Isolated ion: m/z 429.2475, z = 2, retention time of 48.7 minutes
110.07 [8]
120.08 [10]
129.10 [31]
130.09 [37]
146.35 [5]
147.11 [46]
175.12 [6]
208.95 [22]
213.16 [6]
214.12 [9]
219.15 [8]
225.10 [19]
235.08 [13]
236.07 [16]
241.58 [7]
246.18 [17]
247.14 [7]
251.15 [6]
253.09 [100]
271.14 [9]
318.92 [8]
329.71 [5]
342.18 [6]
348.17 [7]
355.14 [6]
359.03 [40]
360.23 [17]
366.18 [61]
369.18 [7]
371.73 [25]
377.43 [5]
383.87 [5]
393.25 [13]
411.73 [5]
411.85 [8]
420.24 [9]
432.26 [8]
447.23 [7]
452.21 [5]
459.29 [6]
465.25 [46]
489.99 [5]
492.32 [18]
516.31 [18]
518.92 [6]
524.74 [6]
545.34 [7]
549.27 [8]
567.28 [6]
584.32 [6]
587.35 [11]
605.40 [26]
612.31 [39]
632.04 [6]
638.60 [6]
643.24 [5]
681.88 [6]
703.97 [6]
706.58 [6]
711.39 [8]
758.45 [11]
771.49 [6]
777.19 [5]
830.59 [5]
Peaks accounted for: 110.07 imm(H), 120.08 imm(F), 129.10 y1-H2O, 130.09 y1-NH3, 147.11 y1, 213.16 internal IV, 219.15 internal VF-CO, 225.10 a2, 235.08 b2-H2O, 246.18 y2, 247.14 internal VF, 251.15 internal HI, 253.09 b2, 348.17 b3-H2O, 366.18 b3, 371.73 y6 2+, 393.25 y3, 420.24 p-H2O 2+, 447.23 b4-H2O, 465.25 b4, 492.32 y4, 584.32 a5, 605.40 y5, 612.31 b5, 711.39 b6
What it could be:
1) DHIVFVK (99%)
Chemical formula: C41H64N10O10
Calculated monoisotopic mass: 856.4807 Da
Explained intensity: 63%
Cleavages seen: 6 of 6
Further peaks fit a co-eluting peptide: EEKPTLAGVNVK/3 at m/z 428.91, with 360.23 y3, 459.29 y4, 516.31 y5, 587.35 y6

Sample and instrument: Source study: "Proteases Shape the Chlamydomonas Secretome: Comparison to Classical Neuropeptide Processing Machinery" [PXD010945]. The analysed material came from Chlamydomonas reinhardtii. Sample conditions: material: soluble secretome of mating gametes; extract: SDS-PAGE gel slice, tryptic digest. Proteins were cut into peptides with trypsin. The instrument in this experiment was Orbitrap Fusion.